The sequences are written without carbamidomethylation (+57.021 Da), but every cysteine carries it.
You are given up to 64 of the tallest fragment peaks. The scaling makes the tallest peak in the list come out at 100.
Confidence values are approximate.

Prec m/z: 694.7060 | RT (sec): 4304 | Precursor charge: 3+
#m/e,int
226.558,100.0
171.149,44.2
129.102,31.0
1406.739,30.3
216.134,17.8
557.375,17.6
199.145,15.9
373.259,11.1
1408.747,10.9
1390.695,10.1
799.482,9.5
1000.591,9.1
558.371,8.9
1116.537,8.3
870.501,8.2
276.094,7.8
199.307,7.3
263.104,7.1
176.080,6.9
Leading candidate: VVDFSKPYFEANQAIVVR 90%
Modifications: none
Elemental formula: C97H148N24O27
Calculated mass: 2081.0946 Da
From protein: Amino acid ABC transporter substrate-binding protein, PAAT family (SAMN02745226_01011, A0A1M7SKQ6)
Location: 108-125
Observed mass: 2081.096 Da
Order not shown by the fragments: D3-K6, P7-E10, N12-Q13, A14-I15, V16-R18
Matched peaks: 171.149: a2+, 199.145: b2+, 373.259: y3+, 557.375: y5+, 799.482: y7+, 870.501: y8+, 1406.739: y12+

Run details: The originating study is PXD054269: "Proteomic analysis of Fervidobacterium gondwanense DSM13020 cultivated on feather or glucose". The analysed material came from Fervidobacterium gondwanense DSM 13020. Enzyme: trypsin. What were the spectra measured on? Orbitrap Exploris 480.